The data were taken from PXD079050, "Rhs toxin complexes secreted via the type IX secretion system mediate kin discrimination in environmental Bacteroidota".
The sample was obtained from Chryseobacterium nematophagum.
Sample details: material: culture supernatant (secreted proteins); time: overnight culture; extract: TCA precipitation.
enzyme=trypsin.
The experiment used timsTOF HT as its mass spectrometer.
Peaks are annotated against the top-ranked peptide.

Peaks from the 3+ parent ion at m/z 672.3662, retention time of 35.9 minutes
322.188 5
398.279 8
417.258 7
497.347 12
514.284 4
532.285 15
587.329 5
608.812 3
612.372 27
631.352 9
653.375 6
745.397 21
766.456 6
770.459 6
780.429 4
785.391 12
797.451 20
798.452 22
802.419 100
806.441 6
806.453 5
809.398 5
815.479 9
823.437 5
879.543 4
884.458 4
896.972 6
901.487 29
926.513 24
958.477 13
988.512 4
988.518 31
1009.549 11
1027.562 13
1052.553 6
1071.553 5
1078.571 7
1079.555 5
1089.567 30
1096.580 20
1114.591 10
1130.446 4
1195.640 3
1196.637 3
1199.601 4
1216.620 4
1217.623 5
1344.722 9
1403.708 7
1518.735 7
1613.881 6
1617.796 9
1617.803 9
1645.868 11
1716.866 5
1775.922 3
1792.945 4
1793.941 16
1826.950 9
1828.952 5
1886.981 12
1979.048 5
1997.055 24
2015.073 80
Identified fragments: 398.279: b4 | 417.258: y3 | 497.347: b5 | 514.284: b9++ | 532.285: y4 | 612.372: b6 | 631.352: y5 | 745.397: y6 | 770.459: a7 | 785.391: y7-NH3 | 798.452: b7 | 802.419: y7 | 809.398: y14++ | 884.458: y8-NH3 | 901.487: y8 | 926.513: b8 | 988.518: y9 | 1009.549: b9-H2O | 1027.562: b9 | 1071.553: y10-H2O | 1089.567: y10 | 1096.580: b10-H2O | 1114.591: b10 | 1195.640: b11-H2O | 1196.637: b11-NH3 | 1217.623: y11 | 1403.708: y12 | 1518.735: y13 | 1617.796: y14 | 1716.866: y15 | 1886.981: y17 | 2015.073: p
Best match: KGLVVDWQTSVGNVDNKR (confidence 99%)
Mods: none | Mass error: +8.5 ppm | Explained intensity: 71% | Bond coverage: 14 of 17 | Neutral mass: 2014.077 Da | Order not fixed by the main ion series: G2-L3, N16-R18